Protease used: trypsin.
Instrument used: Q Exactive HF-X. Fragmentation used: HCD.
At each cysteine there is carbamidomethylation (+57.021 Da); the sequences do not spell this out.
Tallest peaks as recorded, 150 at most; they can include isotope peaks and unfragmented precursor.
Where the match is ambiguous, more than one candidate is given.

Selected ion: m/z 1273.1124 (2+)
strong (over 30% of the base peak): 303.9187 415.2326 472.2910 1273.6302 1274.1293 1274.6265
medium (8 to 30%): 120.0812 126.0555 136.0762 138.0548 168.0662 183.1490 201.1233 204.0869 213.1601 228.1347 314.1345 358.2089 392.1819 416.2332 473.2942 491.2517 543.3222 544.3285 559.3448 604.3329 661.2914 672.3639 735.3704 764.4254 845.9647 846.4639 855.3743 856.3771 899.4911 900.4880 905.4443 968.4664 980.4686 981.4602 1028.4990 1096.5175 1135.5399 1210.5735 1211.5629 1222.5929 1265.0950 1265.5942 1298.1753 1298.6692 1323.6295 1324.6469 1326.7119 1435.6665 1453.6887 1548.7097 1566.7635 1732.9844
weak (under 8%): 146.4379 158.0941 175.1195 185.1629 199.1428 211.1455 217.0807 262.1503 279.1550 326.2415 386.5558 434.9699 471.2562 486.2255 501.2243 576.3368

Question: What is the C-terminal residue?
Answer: Lysine, written K.

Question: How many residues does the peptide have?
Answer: It has 23 residues.

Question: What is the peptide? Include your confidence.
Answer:
#1 VLYDLMNMLELNQLGHMDGPGGK (0.99)

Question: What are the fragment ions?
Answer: imm(Y) = 136.0762, a2 = 185.1629, b2 = 213.1601, y4 = 358.2089, internal-LYD = 392.1819, y5 = 415.2326, y5 M+1 = 416.2332, b4 = 491.2517, a5 = 576.3368, b5 = 604.3329, y7 = 661.2914, b6 = 735.3704, y9 = 855.3743, y9 M+1 = 856.3771, y10 = 968.4664, b8 = 980.4686, y11 = 1096.5175, y12 = 1210.5735, b10 = 1222.5929, y13 = 1323.6295, y14-NH3 = 1435.6665